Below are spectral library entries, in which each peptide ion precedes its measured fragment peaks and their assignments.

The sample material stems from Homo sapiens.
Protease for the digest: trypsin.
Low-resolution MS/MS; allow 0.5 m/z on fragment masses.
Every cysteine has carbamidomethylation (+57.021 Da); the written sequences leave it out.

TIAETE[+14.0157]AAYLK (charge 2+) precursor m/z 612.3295
Mz 1009.49 Int 999 y9+
Mz 1010.58 Int 397 y9+ isotope
Mz 603.55 Int 296 precursor-H2O++
Mz 594.26 Int 259
Mz 809.56 Int 239 y7+
Mz 938.56 Int 163 y8+
Mz 595.30 Int 160
Mz 187.18 Int 130 a2+
Mz 496.48 Int 128 y9-H2O++
Mz 215.04 Int 121 b2+
Mz 602.58 Int 113
Mz 565.50 Int 109 y5+
Mz 991.63 Int 107 y9-H2O+
Mz 581.17 Int 91
Mz 576.72 Int 85
Mz 423.39 Int 83 y3+
Mz 538.79 Int 79
Mz 810.55 Int 74 y7+ isotope
Mz 708.51 Int 73 y6+
Mz 777.59 Int 72
Mz 712.64 Int 64
Mz 516.40 Int 58 b5+
Mz 494.34 Int 55 y4+
Mz 415.31 Int 53 b4+
Mz 939.49 Int 48 y8+ isotope
Mz 498.26 Int 48 b5-H2O+
Mz 1059.64 Int 46 b10-H2O+
Mz 514.62 Int 45
Mz 690.48 Int 45 y6-H2O+
Mz 778.50 Int 43
Mz 458.30 Int 41
Mz 500.33 Int 41
Mz 286.13 Int 39 b3+
Mz 659.57 Int 38
Mz 992.69 Int 36 y9-H2O+ isotope
Mz 357.05 Int 35
Mz 447.22 Int 34
Mz 946.19 Int 34
Mz 694.13 Int 32
Mz 723.61 Int 32
Mz 709.49 Int 31 y6+ isotope
Mz 801.54 Int 31 b8+
Mz 355.16 Int 28
Mz 944.51 Int 28
Mz 671.61 Int 27
Mz 918.68 Int 27
Mz 783.46 Int 26 b8-H2O+
Mz 414.57 Int 24
Mz 260.19 Int 23 y2+
Mz 808.57 Int 23
Mz 993.80 Int 22
Mz 804.20 Int 21
Mz 893.51 Int 21
Mz 369.31 Int 19
Mz 304.20 Int 19
Mz 836.54 Int 19
Mz 303.17 Int 19
Mz 1078.73 Int 18
Mz 350.24 Int 17
Mz 833.99 Int 17
Mz 268.96 Int 14
Mz 880.90 Int 14
Mz 1060.80 Int 14 b10-H2O+ isotope
Mz 288.22 Int 13
Mz 215.96 Int 12
Mz 1049.65 Int 12
Mz 240.16 Int 11
Mz 1079.64 Int 10
Mz 230.18 Int 10
Mz 201.01 Int 10
Probability: 0.90